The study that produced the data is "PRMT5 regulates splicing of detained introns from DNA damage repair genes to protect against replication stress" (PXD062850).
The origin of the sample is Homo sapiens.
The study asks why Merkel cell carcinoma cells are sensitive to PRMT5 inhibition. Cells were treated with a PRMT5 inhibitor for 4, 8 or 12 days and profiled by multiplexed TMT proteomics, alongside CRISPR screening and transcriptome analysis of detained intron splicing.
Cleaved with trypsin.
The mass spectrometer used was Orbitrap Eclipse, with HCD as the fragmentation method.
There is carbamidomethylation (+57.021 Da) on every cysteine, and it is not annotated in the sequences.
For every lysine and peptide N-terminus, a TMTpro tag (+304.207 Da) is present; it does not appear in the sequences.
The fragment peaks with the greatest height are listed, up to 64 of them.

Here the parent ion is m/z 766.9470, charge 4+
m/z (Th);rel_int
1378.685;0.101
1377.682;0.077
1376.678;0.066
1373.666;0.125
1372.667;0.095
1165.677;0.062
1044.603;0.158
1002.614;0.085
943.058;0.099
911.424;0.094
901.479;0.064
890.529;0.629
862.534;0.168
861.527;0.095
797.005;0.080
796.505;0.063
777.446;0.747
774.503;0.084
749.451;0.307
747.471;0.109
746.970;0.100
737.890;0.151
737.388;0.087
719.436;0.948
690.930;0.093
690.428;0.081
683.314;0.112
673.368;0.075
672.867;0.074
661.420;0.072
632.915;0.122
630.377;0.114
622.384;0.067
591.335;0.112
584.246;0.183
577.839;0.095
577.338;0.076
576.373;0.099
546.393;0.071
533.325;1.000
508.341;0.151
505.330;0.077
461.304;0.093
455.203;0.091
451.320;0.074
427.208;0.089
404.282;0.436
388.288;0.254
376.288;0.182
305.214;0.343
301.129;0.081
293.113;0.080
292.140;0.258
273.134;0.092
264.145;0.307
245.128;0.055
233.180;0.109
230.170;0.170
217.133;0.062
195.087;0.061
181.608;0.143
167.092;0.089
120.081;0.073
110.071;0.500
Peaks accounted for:
451.320,y1
508.341,y2
622.384,y3
719.436,y4
576.373,y5++
632.915,y6++
690.428,y7++
746.970,y8++
796.505,y9++
404.282,b1
533.325,b2
630.377,b3
777.446,b4
890.529,b5
1044.603,b7
591.335,b8++
672.867,b9++
737.388,b10++
376.288,a1
505.330,a2
749.451,a4
862.534,a5
167.092,int. GH-CO
195.087,int. GH
217.133,int. PF-CO
245.128,int. PF
273.134,int. HY-CO
292.140,int. PGH
293.113,int. YE
301.129,int. HY
455.203,int. PGHY
546.393,int. LK
584.246,int. PGHYE
661.420,int. DLK
683.314,int. PGHYEV
774.503,int. LDLK
110.071,imm H
120.081,imm F
305.214,cleaved tag
673.368,b9++ iso1
690.930,y7++ iso1
737.890,b10++ iso1
747.471,y8++ iso1
797.005,y9++ iso1
Top candidate: VEPFLPGHYEVLDLKPNGK
Reliability: very strong
Not ruled out: none
Modified residues: only the fixed ones | Monoisotopic mass: 3063.7579 Da | Matched intensity: 79% | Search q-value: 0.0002 | From protein: Asparagine synthetase [glutamine-hydrolyzing] (ASNS, P08243) | Order taken from the database: P6-G7